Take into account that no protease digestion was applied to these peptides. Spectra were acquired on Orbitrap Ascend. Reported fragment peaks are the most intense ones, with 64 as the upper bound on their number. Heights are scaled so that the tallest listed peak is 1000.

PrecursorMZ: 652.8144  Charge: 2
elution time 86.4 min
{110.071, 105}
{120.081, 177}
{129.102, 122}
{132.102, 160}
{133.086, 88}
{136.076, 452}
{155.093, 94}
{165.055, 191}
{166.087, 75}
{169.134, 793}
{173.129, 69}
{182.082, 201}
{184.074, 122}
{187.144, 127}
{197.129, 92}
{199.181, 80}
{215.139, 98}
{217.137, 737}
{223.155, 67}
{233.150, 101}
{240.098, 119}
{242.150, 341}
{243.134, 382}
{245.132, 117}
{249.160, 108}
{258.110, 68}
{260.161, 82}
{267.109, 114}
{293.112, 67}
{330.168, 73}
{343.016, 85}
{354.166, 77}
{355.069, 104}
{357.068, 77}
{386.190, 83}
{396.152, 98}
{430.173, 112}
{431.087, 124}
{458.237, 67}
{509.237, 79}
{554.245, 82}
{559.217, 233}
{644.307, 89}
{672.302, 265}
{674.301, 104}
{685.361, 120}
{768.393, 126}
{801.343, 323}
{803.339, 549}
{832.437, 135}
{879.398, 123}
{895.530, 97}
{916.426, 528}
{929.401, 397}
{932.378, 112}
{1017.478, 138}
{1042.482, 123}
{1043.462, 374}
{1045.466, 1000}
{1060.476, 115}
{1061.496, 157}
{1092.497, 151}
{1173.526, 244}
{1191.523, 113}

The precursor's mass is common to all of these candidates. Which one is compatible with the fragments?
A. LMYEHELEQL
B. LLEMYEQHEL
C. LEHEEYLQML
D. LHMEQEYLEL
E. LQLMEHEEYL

A, sequence LMYEHELEQL. Matched b and y fragment ions: 9 for A, 3 for B, 7 for C, 3 for D and 4 for E.

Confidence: confident
Peak annotations: 110.071: immonium H, 132.102: y1+, 136.076: immonium Y, 217.137: a2+, 240.098: int EQ-H2O, 242.150: y2-H2O+, 243.134: y2-NH3+, 245.132: b2+, 258.110: int EQ, 260.161: y2+, 267.109: int EH, 293.112: int YE, 396.152: int EHE, 430.173: int YEH, 509.237: int EHEL, 559.217: int YEHE, 644.307: precursor-NH3++, 674.301: b5+, 768.393: y6+, 803.339: b6+, 916.426: b7+, 1017.478: a8+, 1042.482: y8-H2O+, 1043.462: y8-NH3+, 1045.466: b8+, 1173.526: b9+